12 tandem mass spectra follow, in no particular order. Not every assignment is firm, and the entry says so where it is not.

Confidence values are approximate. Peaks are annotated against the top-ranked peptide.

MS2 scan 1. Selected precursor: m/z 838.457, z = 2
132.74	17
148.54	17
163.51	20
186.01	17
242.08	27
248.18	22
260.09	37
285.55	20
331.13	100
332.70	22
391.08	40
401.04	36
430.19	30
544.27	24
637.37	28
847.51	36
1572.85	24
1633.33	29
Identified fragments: y5 at 637.37, y7 +PL at 847.51, b2 +(+43.01)-SE at 260.09, b3 +A at 331.13, b4 +V at 430.19, b2-H2O at 242.08
Candidate peptides: {"(+43.01)-SEAVAGASLPLPFVFK": "toss-up"}

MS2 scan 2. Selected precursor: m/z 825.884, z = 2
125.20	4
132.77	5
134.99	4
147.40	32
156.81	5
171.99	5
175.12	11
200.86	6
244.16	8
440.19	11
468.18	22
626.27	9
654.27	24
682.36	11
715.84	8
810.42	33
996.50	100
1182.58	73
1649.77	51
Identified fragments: y1 +R at 175.12, y6 at 682.36, y7 +Q at 810.42, y8 +W at 996.50, y9 +W at 1182.58, b4 at 468.18, b5 +W at 654.27, y11-NH3 2+ at 715.84, a4 at 440.19, a5 at 626.27, prec at 1649.77
Candidate peptides: {"SDQHWWQGEIAHR at M+1": "very likely"}
Molecular formula: C73H100N24O21
Explained intensity: 84%
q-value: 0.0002

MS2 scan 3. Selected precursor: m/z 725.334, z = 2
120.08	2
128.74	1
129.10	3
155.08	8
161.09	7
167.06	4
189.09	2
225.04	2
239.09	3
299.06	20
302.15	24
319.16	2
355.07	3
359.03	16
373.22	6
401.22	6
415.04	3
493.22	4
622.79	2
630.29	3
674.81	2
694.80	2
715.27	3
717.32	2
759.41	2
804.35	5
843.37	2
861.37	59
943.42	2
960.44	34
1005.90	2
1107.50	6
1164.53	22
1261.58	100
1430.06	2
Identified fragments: y3 +GDK at 319.16, y5 +SS at 493.22, y6 +H at 630.29, y7 +S at 717.32, y8 +S at 804.35, y9 +G at 861.37, y10 +V at 960.44, y11 +F at 1107.50, y12 +G at 1164.53, y13 +P at 1261.58, y14 2+ +S at 674.81, b2 +TS at 189.09, y1-H2O at 129.10, y9-H2O at 843.37, y10-NH3 at 943.42, y13-NH3 2+ at 622.79, a2 at 161.09, internal-PG at 155.08, internal-PGF at 302.15, internal-PGFV at 401.22, imm F at 120.08
Candidate peptides: {"TSPGFVGSSHSSGDK": "near certain"}
Molecular formula: C60H92N18O24
Explained intensity: 81%
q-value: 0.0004

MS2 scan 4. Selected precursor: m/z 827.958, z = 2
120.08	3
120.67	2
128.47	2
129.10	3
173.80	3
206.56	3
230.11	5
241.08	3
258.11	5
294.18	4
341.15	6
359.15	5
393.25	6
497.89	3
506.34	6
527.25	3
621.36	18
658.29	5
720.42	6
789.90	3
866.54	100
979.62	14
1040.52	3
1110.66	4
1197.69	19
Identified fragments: y8 at 866.54, y9 +I at 979.62, y10 +M at 1110.66, y11 +S at 1197.69, b2 +QE at 258.11, b3 +T at 359.15, y1-H2O at 129.10, b2-NH3 at 241.08, b3-H2O at 341.15, b5-H2O at 527.25, b6-H2O at 658.29, a2 at 230.11, internal-PPV at 294.18, internal-PPVV at 393.25, internal-PPVVL at 506.34, internal-PPVVLD at 621.36
Candidate peptides: {"QETVSMIPPVVLDVK": "very likely"}
Molecular formula: C74H127N17O23S
Explained intensity: 88%
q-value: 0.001

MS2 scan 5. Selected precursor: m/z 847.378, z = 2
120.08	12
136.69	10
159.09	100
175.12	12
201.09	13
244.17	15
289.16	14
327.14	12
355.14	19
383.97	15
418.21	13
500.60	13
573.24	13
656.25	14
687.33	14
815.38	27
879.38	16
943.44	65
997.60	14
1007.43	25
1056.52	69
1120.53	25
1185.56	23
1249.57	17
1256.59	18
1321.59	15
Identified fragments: y1 +R at 175.12, y2 +N at 289.16, y3 +E at 418.21, y6 +QM(+15.99)W at 879.38, y7 +Q at 1007.43, y8 +L at 1120.53, y9 +E at 1249.57, b5 at 573.24, y5-CH4SO at 687.33, y6-CH4SO at 815.38, y7-CH4SO at 943.44, y8-CH4SO at 1056.52, b3-H2O at 355.14, internal-AE at 201.09, imm W at 159.09
Candidate peptides: {"EGWAELQQM(+15.99)WENR at M+1": "likely", "EGWAELQQMW(+15.99)ENR at M+1": "long shot"}

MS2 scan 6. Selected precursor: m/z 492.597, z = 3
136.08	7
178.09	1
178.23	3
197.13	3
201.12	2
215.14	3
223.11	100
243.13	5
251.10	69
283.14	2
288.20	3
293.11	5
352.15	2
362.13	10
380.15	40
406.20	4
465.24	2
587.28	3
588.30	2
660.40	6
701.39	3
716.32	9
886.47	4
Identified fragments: y6 at 660.40, b5 at 587.28, b6 +E at 716.32
Candidate peptides: {"RDVSEEVADLLTK at M+1": "likely"}

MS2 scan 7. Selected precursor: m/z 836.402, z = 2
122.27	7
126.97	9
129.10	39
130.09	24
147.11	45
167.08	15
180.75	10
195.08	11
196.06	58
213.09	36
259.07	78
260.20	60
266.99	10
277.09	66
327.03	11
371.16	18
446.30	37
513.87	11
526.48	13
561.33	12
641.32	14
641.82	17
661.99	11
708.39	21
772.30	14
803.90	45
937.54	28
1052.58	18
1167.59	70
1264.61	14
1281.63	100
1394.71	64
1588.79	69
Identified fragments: y1 +K at 147.11, y2 +L at 260.20, y4 +SV at 446.30, y5 +D at 561.33, y6 +F at 708.39, y8 +TK at 937.54, y9 +D at 1052.58, y10 +D at 1167.59, y11 +N at 1281.63, y11 2+ at 641.32, y12 +L at 1394.71, b2 +EM(+15.99) at 277.09, y1-H2O at 129.10, y1-NH3 at 130.09, y11-NH3 at 1264.61, b2-CH4SO at 213.09, b2-H2O at 259.07, prec-CH4SO 2+ at 803.90
Candidate peptides: {"EM(+15.99)LNDDTKFDSVLK at M+1": "near certain"}
Molecular formula: C71H115N17O27S
Explained intensity: 73%
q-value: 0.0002

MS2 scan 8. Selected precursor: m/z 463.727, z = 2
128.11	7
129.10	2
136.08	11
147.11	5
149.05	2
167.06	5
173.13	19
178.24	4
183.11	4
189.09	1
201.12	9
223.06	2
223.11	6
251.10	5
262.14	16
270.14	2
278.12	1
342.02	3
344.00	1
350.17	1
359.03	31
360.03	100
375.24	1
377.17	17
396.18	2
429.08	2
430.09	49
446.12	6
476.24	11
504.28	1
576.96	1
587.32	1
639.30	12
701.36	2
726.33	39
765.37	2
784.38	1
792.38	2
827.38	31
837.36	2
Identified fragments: y1 +K at 147.11, y2 +D at 262.14, y3 +N(+0.98) at 377.17, y4 +V at 476.24, y5 +Y at 639.30, y6 +S at 726.33, y7 +T at 827.38, b2 +VT at 201.12, y1-H2O at 129.10, b2-H2O at 183.11, b3-H2O at 270.14, a2 at 173.13, internal-TS at 189.09, internal-SY-CO at 223.11, internal-SY at 251.10, internal-SYV at 350.17, imm Y at 136.08
Candidate peptides: {"VTSYVN(+0.98)DK": "near certain"}
Molecular formula: C40H63N9O16
Explained intensity: 45%
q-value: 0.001

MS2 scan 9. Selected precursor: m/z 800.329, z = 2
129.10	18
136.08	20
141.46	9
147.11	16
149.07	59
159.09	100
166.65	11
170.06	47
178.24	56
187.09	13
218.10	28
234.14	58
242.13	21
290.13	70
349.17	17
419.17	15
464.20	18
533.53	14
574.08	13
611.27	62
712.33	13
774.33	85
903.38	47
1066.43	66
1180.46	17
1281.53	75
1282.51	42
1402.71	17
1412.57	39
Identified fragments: y1 +K at 147.11, y2 +S at 234.14, y3 +D at 349.17, y4 +D at 464.20, y5 +F at 611.27, y6 +Y at 774.33, y7 +E at 903.38, y8 +Y at 1066.43, y10 +TN at 1281.53, y11 +M at 1412.57, b3 +WMT at 419.17, y1-H2O at 129.10, a2 at 290.13, imm Y at 136.08, imm W at 159.09
Candidate peptides: {"WMTNYEYFDDSK at M+1": "near certain"}
Molecular formula: C73H95N15O24S
Explained intensity: 66%
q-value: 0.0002

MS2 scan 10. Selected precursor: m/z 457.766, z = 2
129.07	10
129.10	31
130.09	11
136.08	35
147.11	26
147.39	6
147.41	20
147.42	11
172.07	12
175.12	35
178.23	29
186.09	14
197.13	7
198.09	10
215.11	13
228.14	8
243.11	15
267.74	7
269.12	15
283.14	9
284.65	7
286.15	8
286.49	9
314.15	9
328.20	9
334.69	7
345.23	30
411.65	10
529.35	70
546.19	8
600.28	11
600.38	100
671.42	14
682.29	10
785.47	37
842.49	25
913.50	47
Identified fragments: y1 +R at 175.12, y3 +GL at 345.23, y5 +AL at 529.35, y6 +A at 600.38, y7 +A at 671.42, y9 +GG at 785.47, y10 +G at 842.49, b2 +AG at 129.07, b3 +G at 186.09, b4 +G at 243.11, b5 +A at 314.15, y3-NH3 at 328.20, a4 at 215.11, a5 at 286.15, internal-GGG at 172.07
Candidate peptides: {"AGGGAAALGLR at M+1": "near certain"}
Molecular formula: C38H68N14O12
Explained intensity: 54%
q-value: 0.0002

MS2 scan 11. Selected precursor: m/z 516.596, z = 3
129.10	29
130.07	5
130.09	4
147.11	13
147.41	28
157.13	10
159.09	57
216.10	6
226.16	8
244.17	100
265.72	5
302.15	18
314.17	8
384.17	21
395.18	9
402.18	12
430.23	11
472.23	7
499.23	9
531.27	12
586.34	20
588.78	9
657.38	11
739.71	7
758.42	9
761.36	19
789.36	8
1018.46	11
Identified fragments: y1 +K at 147.11, y2 +P at 244.17, y5 +GWV at 586.34, y6 +A at 657.38, y7 +T at 758.42, b4 at 531.27, b6 +EE at 789.36, b6 2+ at 395.18, b9 +TAG at 1018.46, y1-H2O at 129.10, y1-NH3 at 130.09, y2-H2O at 226.16, a6 at 761.36, imm W at 159.09
Candidate peptides: {"RKMDEETAGWVPK at M+1": "near certain"}
Molecular formula: C67H107N19O21S
Explained intensity: 66%
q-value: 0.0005

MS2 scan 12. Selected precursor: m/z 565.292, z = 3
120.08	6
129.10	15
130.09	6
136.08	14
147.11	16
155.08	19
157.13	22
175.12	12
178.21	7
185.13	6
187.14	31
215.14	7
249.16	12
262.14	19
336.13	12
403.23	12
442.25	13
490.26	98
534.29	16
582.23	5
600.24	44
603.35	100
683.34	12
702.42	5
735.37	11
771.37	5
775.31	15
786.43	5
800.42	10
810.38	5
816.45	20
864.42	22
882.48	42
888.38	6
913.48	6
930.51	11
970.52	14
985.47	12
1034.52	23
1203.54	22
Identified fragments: y1 +R at 175.12, y3 +VE at 403.23, y4 +S at 490.26, y5 +I at 603.35, y6 +V at 702.42, y8 +GG at 816.45, y9 +N at 930.51, b2 +AL at 185.13, y9-NH3 at 913.48, a2 at 157.13, imm F at 120.08
Candidate peptides: {"ALN(+0.98)NTTFNGGVISVER at M+1": "toss-up", "ALNN(+0.98)TTFNGGVISVER at M+1": "toss-up", "ALNNTTFN(+0.98)GGVISVER at M+1": "long shot"}

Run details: Organisms in this study: Spodoptera frugiperda and Trichoplusia ni. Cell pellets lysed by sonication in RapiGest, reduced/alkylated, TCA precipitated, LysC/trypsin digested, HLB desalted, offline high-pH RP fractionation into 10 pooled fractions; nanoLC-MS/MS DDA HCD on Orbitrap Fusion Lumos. Peptides were produced with trypsin as the protease. Multiply charged fragments may be listed at their singly charged m/z, since the data were charge-deconvoluted.